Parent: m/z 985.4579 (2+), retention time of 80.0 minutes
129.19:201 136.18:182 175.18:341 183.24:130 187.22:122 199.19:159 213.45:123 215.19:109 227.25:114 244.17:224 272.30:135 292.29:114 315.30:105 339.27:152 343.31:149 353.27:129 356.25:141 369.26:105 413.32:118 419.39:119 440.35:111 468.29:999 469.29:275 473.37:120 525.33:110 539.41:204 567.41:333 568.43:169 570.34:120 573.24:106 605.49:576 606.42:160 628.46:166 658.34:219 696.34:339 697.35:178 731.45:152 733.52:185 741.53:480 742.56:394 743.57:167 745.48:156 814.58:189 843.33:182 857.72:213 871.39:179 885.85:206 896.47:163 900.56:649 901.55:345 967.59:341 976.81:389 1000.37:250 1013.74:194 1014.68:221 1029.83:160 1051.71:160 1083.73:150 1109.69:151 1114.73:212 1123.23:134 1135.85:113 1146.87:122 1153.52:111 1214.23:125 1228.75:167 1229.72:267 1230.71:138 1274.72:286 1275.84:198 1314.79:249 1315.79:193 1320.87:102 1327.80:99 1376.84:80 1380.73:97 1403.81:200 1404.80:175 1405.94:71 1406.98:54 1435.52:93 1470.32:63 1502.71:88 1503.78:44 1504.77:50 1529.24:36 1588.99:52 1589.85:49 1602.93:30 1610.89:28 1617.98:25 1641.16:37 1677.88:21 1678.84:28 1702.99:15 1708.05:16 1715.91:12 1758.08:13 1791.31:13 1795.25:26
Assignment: (-17.03)-QLGADVEC(+57.02)TLGTNC(+57.02)PPVR (99%)
Modifications: cyclisation to pyroglutamate on the N-terminus, carbamidomethylation on C8 and carbamidomethylation on C14
Molecular formula: C81H132N24O29S2
Monoisotopic mass: 1968.9033 Da
Precursor mass error: -1.1 ppm
Bonds covered: 11 of 17
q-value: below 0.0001
Marked peaks: y1 at 175.18, b4 at 353.27, a5 at 440.35, b5 at 468.29, b5 M+1 at 469.29, a6 at 539.41, b6 at 567.41, y5 at 628.46, b7 at 696.34, b7 M+1 at 697.35, y8 at 900.56, y8 M+1 at 901.55, p-H2O++ at 976.81, y9 at 1013.74, b11-H2O at 1109.69, y10 at 1114.73, b12 at 1228.75, y11 at 1274.72, y11 M+1 at 1275.84, y12 at 1403.81, y12 M+1 at 1404.80, b14 at 1502.71, b14 M+1 at 1503.78, y14 at 1617.98, b16-H2O at 1678.84

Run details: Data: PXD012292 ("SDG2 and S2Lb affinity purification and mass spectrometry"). Origin (species): Arabidopsis thaliana. Sample conditions: material: seedlings; time: 10 days old. Digest: trypsin. Measurements were performed with Orbitrap Fusion as the instrument. Expect fragment mass errors of up to 0.5 m/z.